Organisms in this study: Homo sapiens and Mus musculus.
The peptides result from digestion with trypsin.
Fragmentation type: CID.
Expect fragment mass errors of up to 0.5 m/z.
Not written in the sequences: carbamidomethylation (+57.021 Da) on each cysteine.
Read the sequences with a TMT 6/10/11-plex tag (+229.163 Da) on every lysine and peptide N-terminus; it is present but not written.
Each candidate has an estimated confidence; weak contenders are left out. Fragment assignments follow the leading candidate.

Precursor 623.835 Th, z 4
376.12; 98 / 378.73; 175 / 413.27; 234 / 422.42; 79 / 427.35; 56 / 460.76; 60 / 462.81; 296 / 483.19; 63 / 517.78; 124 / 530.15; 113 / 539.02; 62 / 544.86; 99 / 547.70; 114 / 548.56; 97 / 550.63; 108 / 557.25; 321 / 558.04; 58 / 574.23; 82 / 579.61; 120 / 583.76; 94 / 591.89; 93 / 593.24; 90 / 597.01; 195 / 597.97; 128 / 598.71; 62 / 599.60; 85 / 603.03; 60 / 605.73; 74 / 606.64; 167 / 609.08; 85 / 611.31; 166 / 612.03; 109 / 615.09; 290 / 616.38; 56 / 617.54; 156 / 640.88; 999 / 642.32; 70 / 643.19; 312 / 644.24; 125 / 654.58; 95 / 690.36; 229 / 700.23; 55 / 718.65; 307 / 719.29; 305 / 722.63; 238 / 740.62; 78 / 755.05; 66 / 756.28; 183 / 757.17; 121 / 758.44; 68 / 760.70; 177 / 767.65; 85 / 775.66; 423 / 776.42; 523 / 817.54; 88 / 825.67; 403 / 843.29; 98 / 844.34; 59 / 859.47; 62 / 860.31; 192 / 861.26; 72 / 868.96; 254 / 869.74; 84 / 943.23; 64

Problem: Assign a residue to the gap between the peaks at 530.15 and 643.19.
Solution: The separation is 113.04, consistent with leucine or isoleucine (L/I) at residue mass 113.08.

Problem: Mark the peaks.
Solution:
376.12,y1+ +K
642.32,y3+ +HE
640.88,y9++
690.36,y10++ +V
718.65,y11++ +G
775.66,y12++ +N
825.67,y13++ +V
868.96,y14++ +S
530.15,b3+ +GDQ
643.19,b4+ +L
843.29,b6+ +LS
557.25,b9++ +VNG
644.24,b4+ isotope
844.34,b6+ isotope

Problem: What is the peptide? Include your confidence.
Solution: GDQLLSVNGVSVEGEHHEK
Confidence: 0.99

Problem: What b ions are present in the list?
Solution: b3, b4, b6 and b9.